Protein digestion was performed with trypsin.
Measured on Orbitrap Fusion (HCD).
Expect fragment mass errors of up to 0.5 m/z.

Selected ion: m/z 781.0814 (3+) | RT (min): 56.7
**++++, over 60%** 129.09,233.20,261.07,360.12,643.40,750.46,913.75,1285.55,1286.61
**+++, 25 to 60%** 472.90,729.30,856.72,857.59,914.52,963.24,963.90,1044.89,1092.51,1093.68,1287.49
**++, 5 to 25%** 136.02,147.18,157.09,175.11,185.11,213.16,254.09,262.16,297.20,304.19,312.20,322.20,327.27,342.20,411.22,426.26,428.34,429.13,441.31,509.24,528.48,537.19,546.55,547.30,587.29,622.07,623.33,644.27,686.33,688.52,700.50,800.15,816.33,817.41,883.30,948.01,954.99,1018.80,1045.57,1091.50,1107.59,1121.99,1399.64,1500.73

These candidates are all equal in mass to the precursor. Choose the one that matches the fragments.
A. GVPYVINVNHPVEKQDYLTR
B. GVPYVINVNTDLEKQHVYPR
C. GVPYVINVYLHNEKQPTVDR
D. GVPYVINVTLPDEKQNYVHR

GVPYVINVTLPDEKQNYVHR, option D. Count of matched b and y ions: 11 for A, 11 for B, 10 for C and 17 for D.

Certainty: 99%
Peak identities: 175.11 (y1) | 312.20 (y2) | 411.22 (y3) | 688.52 (y5) | 816.33 (y6) | 472.90 (y7++) | 537.19 (y8++) | 1285.55 (y10) | 643.40 (y10++) | 750.46 (y12++) | 800.15 (y13++) | 856.72 (y14++) | 913.75 (y15++) | 963.24 (y16++) | 1044.89 (y17++) | 729.30 (y18+++) | 254.09 (b3) | 129.09 (a2) | 157.09 (b2 or y1-H2O) | 136.02 (Imm-Y) | 817.41 (y6 isotope)